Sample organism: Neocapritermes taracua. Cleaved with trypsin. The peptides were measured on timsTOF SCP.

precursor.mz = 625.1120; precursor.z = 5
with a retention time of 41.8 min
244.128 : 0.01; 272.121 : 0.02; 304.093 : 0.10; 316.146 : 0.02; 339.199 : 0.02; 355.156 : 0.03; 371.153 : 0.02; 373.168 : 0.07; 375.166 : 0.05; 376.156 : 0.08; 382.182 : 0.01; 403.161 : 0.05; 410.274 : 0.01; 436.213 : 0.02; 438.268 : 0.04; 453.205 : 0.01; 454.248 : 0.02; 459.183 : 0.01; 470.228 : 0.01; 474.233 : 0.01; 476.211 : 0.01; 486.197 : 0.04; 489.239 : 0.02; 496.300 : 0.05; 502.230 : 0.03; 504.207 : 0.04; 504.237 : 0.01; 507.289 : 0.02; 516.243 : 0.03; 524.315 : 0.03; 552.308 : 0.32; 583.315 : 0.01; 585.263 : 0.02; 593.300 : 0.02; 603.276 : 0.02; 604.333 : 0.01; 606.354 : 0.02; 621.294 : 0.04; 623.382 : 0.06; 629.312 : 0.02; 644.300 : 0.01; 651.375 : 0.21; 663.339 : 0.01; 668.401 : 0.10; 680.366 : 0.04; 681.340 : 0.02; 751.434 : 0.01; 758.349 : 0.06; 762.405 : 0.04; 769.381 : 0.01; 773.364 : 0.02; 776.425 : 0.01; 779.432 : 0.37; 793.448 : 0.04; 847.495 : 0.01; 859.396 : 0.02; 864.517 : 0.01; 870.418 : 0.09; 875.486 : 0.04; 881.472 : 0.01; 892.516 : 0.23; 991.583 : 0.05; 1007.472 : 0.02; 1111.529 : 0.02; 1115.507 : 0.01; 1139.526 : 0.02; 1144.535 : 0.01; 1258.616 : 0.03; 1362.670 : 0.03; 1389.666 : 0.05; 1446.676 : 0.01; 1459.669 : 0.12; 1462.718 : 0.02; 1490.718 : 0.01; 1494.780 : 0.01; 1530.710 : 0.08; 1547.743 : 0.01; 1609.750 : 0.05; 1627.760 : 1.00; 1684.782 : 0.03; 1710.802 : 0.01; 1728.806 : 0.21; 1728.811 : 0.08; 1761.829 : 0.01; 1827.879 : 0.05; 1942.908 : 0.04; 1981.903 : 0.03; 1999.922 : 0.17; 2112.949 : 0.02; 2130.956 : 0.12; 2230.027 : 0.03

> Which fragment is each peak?
- 272.121: int GDV
- 304.093: int MGD
- 316.146: int DVT
- 339.199: int PLGA
- 371.153: int PASD
- 373.168: int GDVT
- 376.156: y3
- 382.182: y9+++
- 403.161: int VMGD
- 410.274: a5
- 438.268: b5
- 453.205: int SDLH
- 489.239: y4
- 504.237: y8++
- 524.315: a6
- 552.308: b6
- 621.294: int PASDLH
- 623.382: a7
- 629.312: y10++
- 651.375: b7
- 751.434: a8
- 762.405: b8-NH3
- 773.364: y6
- 779.432: b8
- 864.517: a9
- 870.418: y7
- 875.486: b9-NH3
- 892.516: b9
- 991.583: b10
- 1007.472: y8
- 1115.507: y20++
- 1144.535: y9
- 1459.669: y12
- 1494.780: b15
- 1530.710: y13
- 1609.750: y14-H2O
- 1627.760: y14
- 1710.802: y15-H2O
- 1728.811: y15
- 1827.879: y16
- 1942.908: y17
- 1981.903: y18-H2O
- 1999.922: y18
- 2112.949: y19-H2O
- 2130.956: y19
- 2230.027: y20

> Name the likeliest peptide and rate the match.
VPLGANVQIVMGDVTPASDLHHPFHLHGY (99%)

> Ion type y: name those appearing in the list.
y3, y4, y6, y7, y8, y9, y10, y12, y13, y14, y15, y16, y17, y18, y19 and y20.